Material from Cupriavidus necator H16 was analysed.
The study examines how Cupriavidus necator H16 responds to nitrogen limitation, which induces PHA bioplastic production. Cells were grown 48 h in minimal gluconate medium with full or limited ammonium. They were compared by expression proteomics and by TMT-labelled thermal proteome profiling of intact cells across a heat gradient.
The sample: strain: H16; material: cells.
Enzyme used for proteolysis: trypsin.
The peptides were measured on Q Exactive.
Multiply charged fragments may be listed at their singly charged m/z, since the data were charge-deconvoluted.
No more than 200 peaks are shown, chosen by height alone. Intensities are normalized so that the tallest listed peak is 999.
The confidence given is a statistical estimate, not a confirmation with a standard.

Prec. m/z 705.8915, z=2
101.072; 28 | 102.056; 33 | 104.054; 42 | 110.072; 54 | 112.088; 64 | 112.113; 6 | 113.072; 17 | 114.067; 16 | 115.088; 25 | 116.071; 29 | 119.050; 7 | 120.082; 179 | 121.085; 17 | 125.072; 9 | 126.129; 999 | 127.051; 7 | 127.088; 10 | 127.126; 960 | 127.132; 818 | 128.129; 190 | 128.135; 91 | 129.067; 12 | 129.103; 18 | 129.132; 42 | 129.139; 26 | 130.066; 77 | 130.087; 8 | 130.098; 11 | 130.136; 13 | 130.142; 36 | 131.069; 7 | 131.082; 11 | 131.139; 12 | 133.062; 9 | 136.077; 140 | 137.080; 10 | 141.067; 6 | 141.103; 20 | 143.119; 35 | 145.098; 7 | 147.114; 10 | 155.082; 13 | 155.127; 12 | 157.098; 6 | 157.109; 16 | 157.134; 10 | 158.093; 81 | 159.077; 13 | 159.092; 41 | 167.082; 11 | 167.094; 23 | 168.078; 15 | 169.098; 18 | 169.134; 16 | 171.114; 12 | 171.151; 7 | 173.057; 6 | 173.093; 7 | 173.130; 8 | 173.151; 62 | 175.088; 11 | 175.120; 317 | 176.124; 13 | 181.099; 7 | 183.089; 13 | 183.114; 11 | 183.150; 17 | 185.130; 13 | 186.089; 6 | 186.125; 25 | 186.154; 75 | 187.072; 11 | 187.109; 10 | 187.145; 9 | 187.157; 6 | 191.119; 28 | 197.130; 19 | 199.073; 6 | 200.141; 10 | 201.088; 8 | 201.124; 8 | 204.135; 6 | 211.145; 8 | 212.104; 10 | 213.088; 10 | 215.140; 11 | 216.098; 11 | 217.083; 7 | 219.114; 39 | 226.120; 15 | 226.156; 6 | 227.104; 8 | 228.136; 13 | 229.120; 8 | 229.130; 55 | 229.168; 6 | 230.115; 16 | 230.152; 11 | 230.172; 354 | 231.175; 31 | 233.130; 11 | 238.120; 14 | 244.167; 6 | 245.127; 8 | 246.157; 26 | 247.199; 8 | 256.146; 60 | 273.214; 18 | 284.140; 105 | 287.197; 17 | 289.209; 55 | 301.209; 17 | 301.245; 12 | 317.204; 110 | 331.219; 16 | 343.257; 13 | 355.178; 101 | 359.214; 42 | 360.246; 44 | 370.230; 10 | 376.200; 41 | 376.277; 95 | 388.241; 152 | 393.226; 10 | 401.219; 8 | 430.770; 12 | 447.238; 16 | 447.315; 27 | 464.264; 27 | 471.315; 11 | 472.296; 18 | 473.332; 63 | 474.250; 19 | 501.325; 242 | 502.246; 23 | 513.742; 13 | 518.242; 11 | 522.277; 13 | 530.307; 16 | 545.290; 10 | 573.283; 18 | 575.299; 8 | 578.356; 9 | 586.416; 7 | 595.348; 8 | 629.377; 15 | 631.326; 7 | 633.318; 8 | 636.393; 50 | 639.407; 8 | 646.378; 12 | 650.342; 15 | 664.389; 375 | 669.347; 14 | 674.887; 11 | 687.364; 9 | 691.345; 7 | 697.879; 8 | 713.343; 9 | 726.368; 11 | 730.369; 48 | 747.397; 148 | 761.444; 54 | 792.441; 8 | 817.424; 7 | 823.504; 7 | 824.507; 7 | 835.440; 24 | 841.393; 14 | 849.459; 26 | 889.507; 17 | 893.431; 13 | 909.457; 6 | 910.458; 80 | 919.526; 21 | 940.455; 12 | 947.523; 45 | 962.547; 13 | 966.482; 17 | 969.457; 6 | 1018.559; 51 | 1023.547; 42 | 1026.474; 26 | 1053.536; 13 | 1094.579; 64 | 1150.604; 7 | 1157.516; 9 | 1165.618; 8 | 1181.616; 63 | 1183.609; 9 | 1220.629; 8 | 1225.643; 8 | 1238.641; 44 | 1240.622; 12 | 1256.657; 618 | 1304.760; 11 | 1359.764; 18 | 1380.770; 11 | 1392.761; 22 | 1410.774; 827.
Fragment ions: 175.120 (y1 +R), 246.157 (y2 +A), 393.226 (y3 +F), 464.264 (y4 +A), 650.342 (y5 +W), 747.397 (y6 +P), 910.458 (y7 +Y), 1023.547 (y8 +L), 1094.579 (y9 +A), 317.204 (b1 +[+229.1629]-S), 388.241 (b2 +A), 501.325 (b3 +L), 664.389 (b4 +Y), 761.444 (b5 +P), 947.523 (b6 +W), 1018.559 (b7 +A), 157.109 (y1-H2O), 158.093 (y1-NH3), 229.130 (y2-NH3), 376.200 (y3-NH3), 447.238 (y4-NH3), 633.318 (y5-NH3), 730.369 (y6-NH3), 893.431 (y7-NH3), 370.230 (b2-H2O), 646.378 (b4-H2O), 289.209 (a1), 360.246 (a2), 473.332 (a3), 636.393 (a4), 919.526 (a6), 1410.774 (parent), 157.134 (internal AL-CO), 185.130 (internal AL), 191.119 (internal AF-CO), 219.114 (internal AF), 256.146 (internal PW-CO), 284.140 (internal PW), 355.178 (internal PWA), 502.246 (internal PWAF), 518.242 (internal YPWA), 573.283 (internal PWAFA), 112.088 (imm(R-NH3)), 120.082 (imm(F)), 136.077 (imm(Y)), 159.092 (imm(W)), 230.172 (cleaved tag), 126.129 (tag reporter), 127.126 (tag reporter), 127.132 (tag reporter), 128.129 (tag reporter), 128.135 (tag reporter), 129.132 (tag reporter), 129.139 (tag reporter), 130.136 (tag reporter), 130.142 (tag reporter), 131.139 (tag reporter), 121.085 (imm(F) iso1), 137.080 (imm(Y) iso1), 176.124 (y1 iso1), 231.175 (cleaved tag iso1)
Peptide matches: {"[+229.1629]-SALYPWAFAR": 0.99}
Mods: a TMT 6/10/11-plex tag on the N-terminus; Chemical formula: C66[13C]4H100N15[15N]O15; Theoretical neutral mass: 1409.7659 Da; Precursor mass error: +1.8 ppm; Share of listed intensity explained: 73%; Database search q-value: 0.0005; From protein: Glutamate--tRNA ligase (gltX, Q0K926); Protein positions: 24-33; Measured neutral mass: 1409.768 Da; Order taken from the database: none